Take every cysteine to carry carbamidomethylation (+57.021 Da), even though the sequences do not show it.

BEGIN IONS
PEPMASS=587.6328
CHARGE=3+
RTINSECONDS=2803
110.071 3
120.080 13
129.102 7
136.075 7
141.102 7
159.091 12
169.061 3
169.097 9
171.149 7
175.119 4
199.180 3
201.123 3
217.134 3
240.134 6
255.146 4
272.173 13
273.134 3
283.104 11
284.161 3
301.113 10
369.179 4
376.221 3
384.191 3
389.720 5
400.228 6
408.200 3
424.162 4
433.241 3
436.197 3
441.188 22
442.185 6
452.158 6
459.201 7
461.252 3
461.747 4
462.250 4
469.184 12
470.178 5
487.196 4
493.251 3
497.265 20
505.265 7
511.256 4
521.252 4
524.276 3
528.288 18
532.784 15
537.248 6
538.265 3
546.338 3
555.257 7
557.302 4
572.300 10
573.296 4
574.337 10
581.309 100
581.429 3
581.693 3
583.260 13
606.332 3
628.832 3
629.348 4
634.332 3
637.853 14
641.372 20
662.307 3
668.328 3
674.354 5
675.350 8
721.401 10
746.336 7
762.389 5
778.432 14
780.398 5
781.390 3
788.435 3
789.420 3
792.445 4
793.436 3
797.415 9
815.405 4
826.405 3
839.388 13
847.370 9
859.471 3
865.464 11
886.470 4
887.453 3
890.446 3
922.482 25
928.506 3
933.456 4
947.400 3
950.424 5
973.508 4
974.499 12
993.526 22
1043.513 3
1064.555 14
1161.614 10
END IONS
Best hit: EGNWLPAAGSHLQQPR
Probability correct: 0.99
Not ruled out: n/a
PTMs: none
Elemental formula: C77H117N25O23
Precursor error: +0.7 ppm
Intensity explained: 56%
Backbone bonds with an ion: 13 of 15
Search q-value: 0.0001
Organism: Rattus norvegicus
Peak labels:
m/z 110.07: imm(H)
m/z 141.10: int PA-28
m/z 159.09: imm(W)
m/z 169.06: b2-18
m/z 169.10: int PA
m/z 175.12: y1
m/z 240.13: int PAA
m/z 255.15: y2-17
m/z 272.17: y2
m/z 283.10: b3-18
m/z 301.11: b3
m/z 384.19: int PAAGS
m/z 389.72: y6(2+)
m/z 400.23: y3
m/z 433.24: y7(2+)
m/z 459.20: a4
m/z 461.75: y8(2+)
m/z 462.25: y8(2+) M+1
m/z 469.18: b4-18
m/z 487.20: b4
m/z 497.27: y9(2+)
m/z 511.26: y4-17
m/z 524.28: y10-17(2+)
m/z 528.29: y4
m/z 532.78: y10(2+)
m/z 572.30: y11-18(2+)
m/z 581.31: y11(2+)
m/z 637.85: y12(2+)
m/z 641.37: y5
m/z 778.43: y6
m/z 865.46: y7
m/z 922.48: y8
m/z 993.53: y9
m/z 1064.56: y10
m/z 1161.61: y11

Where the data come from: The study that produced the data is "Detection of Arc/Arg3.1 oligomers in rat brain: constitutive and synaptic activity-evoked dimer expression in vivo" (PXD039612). In terms of species, the sample is from Rattus norvegicus. The digesting enzyme was trypsin. For these measurements the instrument was Orbitrap Exploris 480 and fragmentation was done by HCD.